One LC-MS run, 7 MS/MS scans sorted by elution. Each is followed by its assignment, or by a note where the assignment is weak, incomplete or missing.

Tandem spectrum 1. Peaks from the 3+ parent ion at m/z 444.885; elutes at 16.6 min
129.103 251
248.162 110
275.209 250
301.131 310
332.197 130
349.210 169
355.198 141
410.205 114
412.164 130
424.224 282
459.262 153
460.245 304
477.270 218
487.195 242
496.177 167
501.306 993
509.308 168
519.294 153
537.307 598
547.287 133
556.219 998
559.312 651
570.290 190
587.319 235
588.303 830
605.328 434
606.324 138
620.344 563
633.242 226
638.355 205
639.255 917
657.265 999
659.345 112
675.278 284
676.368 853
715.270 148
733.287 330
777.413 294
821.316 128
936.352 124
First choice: unassigned

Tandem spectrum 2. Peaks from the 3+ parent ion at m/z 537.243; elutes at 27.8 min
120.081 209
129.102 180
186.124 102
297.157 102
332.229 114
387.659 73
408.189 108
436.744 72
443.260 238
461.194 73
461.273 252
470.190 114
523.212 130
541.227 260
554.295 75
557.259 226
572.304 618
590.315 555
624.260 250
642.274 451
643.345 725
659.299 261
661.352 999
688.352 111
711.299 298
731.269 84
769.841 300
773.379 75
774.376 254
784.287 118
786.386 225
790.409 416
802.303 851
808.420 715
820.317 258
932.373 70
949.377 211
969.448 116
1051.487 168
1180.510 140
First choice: ADDKET(-18.01)C(+57.02)FAEEGKK
Match confidence: 0.30
Other contenders: AD(-18.01)DKETC(+57.02)FAEEGKK (0.25); ADD(-18.01)KETC(+57.02)FAEEGKK (0.25); ADDKE(-18.01)TC(+57.02)FAEEGKK (0.05); none of these (0.15)
Taxon: Homo sapiens
Identified fragments (top candidate):
imm(F)	120.081
y1-18	129.102
internal-GK	186.124
y3	332.229
y4-18	443.260
y4	461.273
b5-18	541.227
y5-18	572.304
y5	590.315
b6-18	624.260
b6	642.274
y6-18	643.345
y6	661.352
y13^2+	769.841
b7-18	784.287
y7-18	790.409
b7	802.303
y7	808.420
b8	949.377
y9	1051.487

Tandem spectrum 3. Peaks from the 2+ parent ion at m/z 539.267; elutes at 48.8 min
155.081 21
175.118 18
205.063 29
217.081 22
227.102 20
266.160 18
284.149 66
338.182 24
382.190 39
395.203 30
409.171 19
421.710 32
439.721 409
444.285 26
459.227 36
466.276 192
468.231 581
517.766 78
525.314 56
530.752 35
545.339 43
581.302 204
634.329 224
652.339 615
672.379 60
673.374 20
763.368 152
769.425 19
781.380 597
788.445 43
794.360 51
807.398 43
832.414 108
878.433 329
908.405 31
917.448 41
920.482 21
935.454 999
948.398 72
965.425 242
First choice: (+43.01)-VGPEADKYR
Match confidence: 0.85
Other contenders: none of these (0.15)
Formula: C46H72N14O16
Calculated monoisotopic mass: 1076.5251 Da
Matched intensity: 80%
Taxon: Homo sapiens
Order not shown by the fragments: none
Identified fragments:
internal-GP	155.081
y1	175.118
internal-PE	227.102
y2	338.182
y6-18^2+	382.190
y7^2+	439.721
y8-18^2+	459.227
y3	466.276
y8^2+	468.231
parent-17^2+	530.752
y4	581.302
y5-18	634.329
y5	652.339
y6-18	763.368
y6	781.380
y7	878.433
y8-18	917.448
y8	935.454

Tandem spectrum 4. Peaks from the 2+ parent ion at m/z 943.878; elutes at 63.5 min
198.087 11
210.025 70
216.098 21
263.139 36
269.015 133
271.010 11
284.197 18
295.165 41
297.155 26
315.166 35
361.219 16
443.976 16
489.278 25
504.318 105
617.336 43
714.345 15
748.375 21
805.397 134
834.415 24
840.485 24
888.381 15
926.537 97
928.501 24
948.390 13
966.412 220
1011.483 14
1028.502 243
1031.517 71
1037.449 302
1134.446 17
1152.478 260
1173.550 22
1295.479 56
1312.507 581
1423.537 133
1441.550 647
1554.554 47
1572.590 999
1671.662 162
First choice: no confident match

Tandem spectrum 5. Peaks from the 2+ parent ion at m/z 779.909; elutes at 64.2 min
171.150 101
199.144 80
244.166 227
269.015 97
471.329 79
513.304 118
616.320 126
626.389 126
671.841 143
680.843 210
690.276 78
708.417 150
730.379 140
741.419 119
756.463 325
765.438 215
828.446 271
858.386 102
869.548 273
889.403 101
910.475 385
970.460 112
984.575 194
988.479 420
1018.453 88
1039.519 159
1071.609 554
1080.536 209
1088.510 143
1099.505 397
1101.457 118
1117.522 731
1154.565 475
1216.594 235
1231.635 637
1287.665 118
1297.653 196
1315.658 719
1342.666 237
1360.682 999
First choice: VVQ(+0.98)C(+57.02)SDLGLDKVPK
Match confidence: 0.99
Other contenders: -
Formula: C67H115N17O23S
Calculated monoisotopic mass: 1557.8072 Da
Matched intensity: 56%
Taxon: Homo sapiens
Order not shown by the fragments: G8-D10, P13-K14
Identified fragments:
a2	171.150
b2	199.144
y2	244.166
y4	471.329
y11^2+	616.320
y12-18^2+	671.841
y12^2+	680.843
b6	690.276
y13^2+	730.379
y7	756.463
y8	869.548
y9	984.575
y10	1071.609
b11	1216.594
y11	1231.635
a12	1287.665
b12-18	1297.653
b12	1315.658
y12-18	1342.666
y12	1360.682

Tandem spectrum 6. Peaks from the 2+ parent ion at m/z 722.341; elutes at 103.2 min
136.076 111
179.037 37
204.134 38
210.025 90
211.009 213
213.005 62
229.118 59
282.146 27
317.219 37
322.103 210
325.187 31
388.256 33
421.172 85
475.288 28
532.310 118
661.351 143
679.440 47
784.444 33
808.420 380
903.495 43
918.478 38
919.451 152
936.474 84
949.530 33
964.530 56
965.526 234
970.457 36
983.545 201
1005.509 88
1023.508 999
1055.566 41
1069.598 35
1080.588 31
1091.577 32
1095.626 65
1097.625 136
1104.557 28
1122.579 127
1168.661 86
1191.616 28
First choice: (+43.01)-DYVSQFEGSALGK
Match confidence: 0.80
Other contenders: none of these (0.20)
Identified fragments:
imm(Y)	136.076
y2	204.134
y3	317.219
b2	322.103
y4	388.256
b3	421.172
y5	475.288
y6	532.310
y7	661.351
y8	808.420
y9-17	919.451
y9	936.474
y10-18	1005.509
y10	1023.508
y11	1122.579

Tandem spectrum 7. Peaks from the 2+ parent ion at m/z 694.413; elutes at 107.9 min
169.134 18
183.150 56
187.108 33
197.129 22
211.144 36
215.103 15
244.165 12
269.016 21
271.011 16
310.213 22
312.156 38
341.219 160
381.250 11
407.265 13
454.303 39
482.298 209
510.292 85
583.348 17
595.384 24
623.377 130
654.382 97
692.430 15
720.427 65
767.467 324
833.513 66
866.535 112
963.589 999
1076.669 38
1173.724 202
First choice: N(+0.98)VPLPVIAELPPK
Match confidence: 0.98
Other contenders: -
Formula: C66H110N14O18
Calculated monoisotopic mass: 1386.8123 Da
Matched intensity: 93%
Order not shown by the fragments: N1-V2, P12-K13
Identified fragments:
internal-VP-28	169.134
internal-PL-28	183.150
a2	187.108
internal-VP	197.129
internal-PL	211.144
b2	215.103
y2	244.165
internal-VPL	310.213
b3	312.156
y3	341.219
internal-PVIA	381.250
internal-VPLP	407.265
y4	454.303
y9^2+	482.298
internal-PVIAE	510.292
y5	583.348
internal-PVIAEL	623.377
y6	654.382
y7	767.467
y8	866.535
y9	963.589
y10	1076.669
y11	1173.724

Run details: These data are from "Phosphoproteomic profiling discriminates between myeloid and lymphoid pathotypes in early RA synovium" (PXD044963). Sample source (organism): Homo sapiens. The sample: material: synovial tissue biopsy; clinical group: rheumatoid arthritis, myeloid pathotype; treatment: none (treatment-naive); extract: total proteome. Peptides were produced with trypsin as the protease. Measurements were performed with Q Exactive as the instrument.